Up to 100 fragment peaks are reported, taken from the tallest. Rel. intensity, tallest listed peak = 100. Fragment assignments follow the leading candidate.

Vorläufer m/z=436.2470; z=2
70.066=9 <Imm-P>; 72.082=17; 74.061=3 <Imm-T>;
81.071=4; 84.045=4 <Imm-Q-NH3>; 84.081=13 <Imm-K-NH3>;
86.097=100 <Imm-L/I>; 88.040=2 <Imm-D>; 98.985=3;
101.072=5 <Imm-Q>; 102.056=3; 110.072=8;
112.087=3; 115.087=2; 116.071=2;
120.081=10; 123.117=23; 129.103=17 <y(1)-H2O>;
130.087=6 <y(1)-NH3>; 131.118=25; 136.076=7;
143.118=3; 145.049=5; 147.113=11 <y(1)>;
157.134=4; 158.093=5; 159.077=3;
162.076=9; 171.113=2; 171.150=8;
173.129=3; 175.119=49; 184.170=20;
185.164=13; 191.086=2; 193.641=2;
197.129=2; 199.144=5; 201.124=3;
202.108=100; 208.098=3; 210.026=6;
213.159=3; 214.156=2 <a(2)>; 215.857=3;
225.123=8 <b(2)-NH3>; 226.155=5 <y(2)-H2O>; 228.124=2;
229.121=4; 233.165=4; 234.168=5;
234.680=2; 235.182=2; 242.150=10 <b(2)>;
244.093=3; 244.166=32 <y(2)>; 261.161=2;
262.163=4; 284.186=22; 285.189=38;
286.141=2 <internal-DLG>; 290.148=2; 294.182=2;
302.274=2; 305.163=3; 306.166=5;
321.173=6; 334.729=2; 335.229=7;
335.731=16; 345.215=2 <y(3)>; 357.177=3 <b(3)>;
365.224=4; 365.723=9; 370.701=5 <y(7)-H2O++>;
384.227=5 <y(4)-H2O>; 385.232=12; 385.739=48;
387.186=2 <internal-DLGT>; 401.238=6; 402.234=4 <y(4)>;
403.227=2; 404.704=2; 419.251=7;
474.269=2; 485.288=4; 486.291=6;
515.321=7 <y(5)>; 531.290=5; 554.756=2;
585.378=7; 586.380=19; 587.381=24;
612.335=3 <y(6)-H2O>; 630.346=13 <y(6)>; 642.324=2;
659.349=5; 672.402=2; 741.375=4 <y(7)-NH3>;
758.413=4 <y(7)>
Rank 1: LQDLGTPK (prob. 99%)
Theoretical neutral mass: 870.4811 Da; Share of listed intensity explained: 30%; Cleavages seen: 7 of 7; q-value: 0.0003; Protein: Sarcosine-dimethylglycine methyltransferase (Esi_0700_0001, D7G5Z7); Taxon: Ectocarpus siliculosus; Precursor neutral mass: 870.479 Da; Residues the ladder does not order: none

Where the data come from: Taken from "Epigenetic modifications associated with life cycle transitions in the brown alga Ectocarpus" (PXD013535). Species of origin: Ectocarpus siliculosus. Recorded for this sample: strain: Ec32; material: histones from isolated nuclei; extract: acid-extracted histones, SDS-PAGE gel band, protease digest. Protein cleavage by trypsin. The spectra come from Q Exactive HF-X, and fragmentation was by HCD.